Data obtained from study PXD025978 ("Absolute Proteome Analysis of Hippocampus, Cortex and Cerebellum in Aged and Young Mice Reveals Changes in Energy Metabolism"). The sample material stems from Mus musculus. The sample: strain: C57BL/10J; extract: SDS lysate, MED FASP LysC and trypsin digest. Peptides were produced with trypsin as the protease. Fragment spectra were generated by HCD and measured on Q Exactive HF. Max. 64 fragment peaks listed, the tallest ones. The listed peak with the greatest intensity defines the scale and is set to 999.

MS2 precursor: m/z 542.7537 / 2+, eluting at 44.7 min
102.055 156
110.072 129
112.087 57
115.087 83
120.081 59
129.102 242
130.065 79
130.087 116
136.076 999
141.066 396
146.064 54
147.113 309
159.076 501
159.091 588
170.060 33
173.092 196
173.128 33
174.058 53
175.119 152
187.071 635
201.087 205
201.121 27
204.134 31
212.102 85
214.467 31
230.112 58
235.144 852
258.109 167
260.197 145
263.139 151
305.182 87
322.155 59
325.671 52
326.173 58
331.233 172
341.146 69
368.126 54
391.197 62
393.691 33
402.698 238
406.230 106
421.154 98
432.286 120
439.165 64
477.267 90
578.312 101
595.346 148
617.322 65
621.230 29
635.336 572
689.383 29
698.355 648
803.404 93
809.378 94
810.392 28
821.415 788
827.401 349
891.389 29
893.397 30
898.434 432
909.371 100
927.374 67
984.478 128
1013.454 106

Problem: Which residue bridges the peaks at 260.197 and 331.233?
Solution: Delta = 71.036; match: alanine (A) (residue mass 71.037).

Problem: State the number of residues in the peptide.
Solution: Number of residues: 10.

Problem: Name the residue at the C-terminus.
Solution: Lysine [K].

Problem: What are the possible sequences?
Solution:
  ADAECYTALK | 99%

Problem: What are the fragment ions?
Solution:
- Imm-E, 102.06
- y1-H2O, 129.10
- y1-NH3, 130.09
- Imm-Y, 136.08
- y1, 147.11
- a2, 159.08
- int TA, 173.09
- b2, 187.07
- int AE, 201.09
- a3, 230.11
- b3, 258.11
- y2, 260.20
- y3, 331.23
- int CYT, 368.13
- y4, 432.29
- int CYTA, 439.17
- y5, 595.35
- y6, 698.36
- y7, 827.40
- y8, 898.43
- y9, 1013.45

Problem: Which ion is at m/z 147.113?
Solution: The ion at m/z 147.113 is y1, corresponding to the last residue (K), charge 1+.